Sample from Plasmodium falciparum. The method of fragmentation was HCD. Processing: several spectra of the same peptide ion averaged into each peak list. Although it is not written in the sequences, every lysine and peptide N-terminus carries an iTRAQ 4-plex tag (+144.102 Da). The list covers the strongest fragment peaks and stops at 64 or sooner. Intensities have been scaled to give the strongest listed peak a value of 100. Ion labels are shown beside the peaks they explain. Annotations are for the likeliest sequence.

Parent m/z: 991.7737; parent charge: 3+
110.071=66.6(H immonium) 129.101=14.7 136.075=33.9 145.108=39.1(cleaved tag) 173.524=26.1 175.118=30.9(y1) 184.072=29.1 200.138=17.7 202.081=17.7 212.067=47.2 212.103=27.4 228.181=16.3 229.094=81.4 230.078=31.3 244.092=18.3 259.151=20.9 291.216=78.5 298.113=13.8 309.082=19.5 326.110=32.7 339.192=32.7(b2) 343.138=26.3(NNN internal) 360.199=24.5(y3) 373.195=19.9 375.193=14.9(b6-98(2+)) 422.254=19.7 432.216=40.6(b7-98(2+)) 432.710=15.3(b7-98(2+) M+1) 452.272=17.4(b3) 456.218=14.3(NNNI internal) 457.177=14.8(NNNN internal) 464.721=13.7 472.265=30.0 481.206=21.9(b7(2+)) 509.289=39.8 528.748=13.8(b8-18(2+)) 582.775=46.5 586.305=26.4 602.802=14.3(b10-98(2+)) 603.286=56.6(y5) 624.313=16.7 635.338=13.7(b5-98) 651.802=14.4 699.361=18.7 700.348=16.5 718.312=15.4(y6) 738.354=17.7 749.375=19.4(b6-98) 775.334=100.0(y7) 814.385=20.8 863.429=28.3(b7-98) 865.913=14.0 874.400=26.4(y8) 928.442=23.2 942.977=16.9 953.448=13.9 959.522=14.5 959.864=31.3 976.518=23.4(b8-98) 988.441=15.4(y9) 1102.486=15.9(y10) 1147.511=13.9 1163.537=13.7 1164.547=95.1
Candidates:
#1 GHIS[Phospho]NNNINNNINNNNNVGDNEANR | 99%
Modifications: phosphorylation on S4
Formula: C110[13C]3H182N44[15N]O48P
Calculated monoisotopic mass: 2972.2992 Da
Explained intensity: 40%
Cleavages seen: 11 of 24
Order not shown by the fragments: G1-H2, S4-N7, I8-N15, N21-E22, A23-N24